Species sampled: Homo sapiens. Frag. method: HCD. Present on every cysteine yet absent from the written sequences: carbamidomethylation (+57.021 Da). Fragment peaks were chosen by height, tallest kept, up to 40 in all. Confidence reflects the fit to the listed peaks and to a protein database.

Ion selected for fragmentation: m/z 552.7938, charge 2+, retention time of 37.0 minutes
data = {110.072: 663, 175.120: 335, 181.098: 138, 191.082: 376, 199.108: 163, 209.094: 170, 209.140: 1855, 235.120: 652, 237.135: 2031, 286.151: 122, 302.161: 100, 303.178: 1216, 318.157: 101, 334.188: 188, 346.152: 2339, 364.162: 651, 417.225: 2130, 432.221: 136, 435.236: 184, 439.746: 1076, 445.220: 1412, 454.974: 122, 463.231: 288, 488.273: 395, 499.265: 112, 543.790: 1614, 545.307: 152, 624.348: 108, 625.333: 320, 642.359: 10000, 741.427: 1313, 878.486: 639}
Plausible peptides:
- EPHVPLEQR (99%)
Mods: none; Elemental formula: C48H77N15O15; Calculated monoisotopic mass: 1103.5724 Da; Matched intensity: 90%; Bonds covered: 8 of 8; Protein's organism: Homo sapiens; Neutral mass: 1103.573 Da
Marked peaks: 175.120 [y_1], 303.178 [y_2], 432.221 [y_3], 545.307 [y_4], 642.359 [y_5], 741.427 [y_6], 878.486 [y_7], 439.746 [y_7++], 488.273 [y_8++], 364.162 [b_3], 463.231 [b_4], 286.151 [y_2-NH3], 624.348 [y_5-H2O], 625.333 [y_5-NH3], 209.094 [b_2-H2O], 346.152 [b_3-H2O], 445.220 [b_4-H2O], 199.108 [a_2], 435.236 [a_4], 543.790 [p-H2O++], 209.140 [internal HV-CO], 235.120 [internal PH], 237.135 [internal HV], 334.188 [internal PHV], 110.072 [immonium H]